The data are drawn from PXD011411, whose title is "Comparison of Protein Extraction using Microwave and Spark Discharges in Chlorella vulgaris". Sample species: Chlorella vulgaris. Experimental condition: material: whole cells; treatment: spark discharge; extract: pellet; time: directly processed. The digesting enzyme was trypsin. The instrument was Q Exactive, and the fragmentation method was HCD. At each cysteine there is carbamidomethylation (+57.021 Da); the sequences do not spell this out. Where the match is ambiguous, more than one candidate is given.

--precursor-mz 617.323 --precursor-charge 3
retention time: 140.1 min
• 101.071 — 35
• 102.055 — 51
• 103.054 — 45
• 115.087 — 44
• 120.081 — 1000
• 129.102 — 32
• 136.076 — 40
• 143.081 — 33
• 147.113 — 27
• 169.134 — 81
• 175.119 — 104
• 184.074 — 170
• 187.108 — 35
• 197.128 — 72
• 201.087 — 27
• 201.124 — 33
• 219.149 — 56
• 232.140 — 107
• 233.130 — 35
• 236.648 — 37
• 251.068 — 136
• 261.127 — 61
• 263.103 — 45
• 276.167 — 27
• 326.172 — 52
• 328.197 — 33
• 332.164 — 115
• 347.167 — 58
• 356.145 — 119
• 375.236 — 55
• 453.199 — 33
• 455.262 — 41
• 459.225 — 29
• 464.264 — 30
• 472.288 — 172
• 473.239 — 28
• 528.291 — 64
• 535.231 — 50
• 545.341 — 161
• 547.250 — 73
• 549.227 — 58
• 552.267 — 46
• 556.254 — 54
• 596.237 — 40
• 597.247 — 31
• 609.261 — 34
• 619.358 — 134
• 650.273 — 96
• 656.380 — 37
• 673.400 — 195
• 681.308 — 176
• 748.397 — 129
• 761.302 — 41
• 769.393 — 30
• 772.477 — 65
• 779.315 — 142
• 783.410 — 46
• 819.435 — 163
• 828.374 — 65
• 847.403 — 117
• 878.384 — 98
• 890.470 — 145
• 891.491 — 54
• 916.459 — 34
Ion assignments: 120.081: F immonium; 472.288: y4; 819.435: y7; 890.470: y8; 619.358: y5; 748.397: y6; 847.403: b8; 332.164: b3; 175.119: y1; 197.128: b2-CH4SO; 528.291: b5; 261.127: b2; 375.236: y3; 102.055: E immonium; 783.410: b8-CH4SO; 263.103: internal FD; 115.087: internal AA-CO; 455.262: y4-NH3; 236.648: y4 2+; 233.130: a2; 201.124: internal SI; 143.081: internal AA; 459.225: internal PVFD; 201.087: internal AE
Hits:
1) M(+15.99)IAPVFDGLAAEFPSIR 0.99
PTMs: oxidation on M1
Explained intensity: 50%
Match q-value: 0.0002
Organism: Chlorella vulgaris
Observed mass: 1848.947 Da
Residues the ladder does not order: M1-I2, P4-V5, F6-G8, S15-I16